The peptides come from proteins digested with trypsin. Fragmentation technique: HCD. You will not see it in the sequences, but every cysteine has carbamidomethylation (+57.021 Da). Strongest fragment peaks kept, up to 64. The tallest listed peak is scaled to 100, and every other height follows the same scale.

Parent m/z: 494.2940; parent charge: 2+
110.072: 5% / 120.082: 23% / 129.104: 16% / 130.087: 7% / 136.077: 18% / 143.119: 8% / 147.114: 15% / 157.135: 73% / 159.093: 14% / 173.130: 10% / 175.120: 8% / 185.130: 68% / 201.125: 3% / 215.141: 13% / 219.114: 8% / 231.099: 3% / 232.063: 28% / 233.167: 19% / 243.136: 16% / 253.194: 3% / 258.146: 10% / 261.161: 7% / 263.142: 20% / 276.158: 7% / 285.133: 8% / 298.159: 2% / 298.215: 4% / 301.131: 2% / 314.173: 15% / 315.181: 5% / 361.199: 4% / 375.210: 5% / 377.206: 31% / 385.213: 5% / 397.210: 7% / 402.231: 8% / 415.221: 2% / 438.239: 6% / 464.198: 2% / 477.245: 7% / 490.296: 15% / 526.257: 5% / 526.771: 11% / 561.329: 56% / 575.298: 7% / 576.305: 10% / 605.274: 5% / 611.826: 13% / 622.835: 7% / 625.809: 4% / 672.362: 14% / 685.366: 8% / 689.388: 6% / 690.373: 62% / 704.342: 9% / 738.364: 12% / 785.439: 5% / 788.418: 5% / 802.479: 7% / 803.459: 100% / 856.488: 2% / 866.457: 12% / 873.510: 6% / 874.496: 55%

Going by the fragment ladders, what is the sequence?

Precursor (2+) at m/z 494.2940: neutral mass 986.573 Da.

With water plus a proton (19.018) as the starting point, the y ladder from the C-terminus reads:
y1 147.114: +128.096 = K
y2 276.158: +129.044 = E
y3 377.206: +101.048 = T
y4 490.296: +113.090 = L/I
y5 561.329: +71.033 = A
y6 690.373: +129.044 = a gap consistent with E
y7 803.459: +113.086 = L/I
y8 874.496: +71.037 = A
Spacing between the final y ion and MH+: 113.08 = L/I

b ladder, starting at 1.007 for a proton, read from the N-terminus:
b2 185.130: +184.123 = a gap that may be A + L/I (this step gives no order)
b3 298.215: +113.085 = L/I

What the steps support is LAL[129.044]ALTEK; they leave the rest open. Each L may be isoleucine.

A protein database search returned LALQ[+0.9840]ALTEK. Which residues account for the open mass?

129.044 = Q[+0.9840] (calculated 129.043)
Its calculated mass is 986.565 Da, and the precursor gives 986.573.

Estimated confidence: confident, 99%
Peak identities: 129.104 = y1-H2O | 130.087 = y1-NH3 | 147.114 = y1 | 157.135 = a2 | 185.130 = b2 | 215.141 = internal LT | 231.099 = internal TE | 243.136 = internal LQ[+0.9840] | 258.146 = y2-H2O | 276.158 = y2 | 298.215 = b3 | 314.173 = internal ALQ[+0.9840] | 377.206 = y3 | 385.213 = internal ALQ[+0.9840]A | 402.231 = y7^2 | 415.221 = internal Q[+0.9840]ALT | 490.296 = y4 | 561.329 = y5 | 672.362 = y6-H2O | 690.373 = y6 | 803.459 = y7 | 856.488 = y8-H2O | 874.496 = y8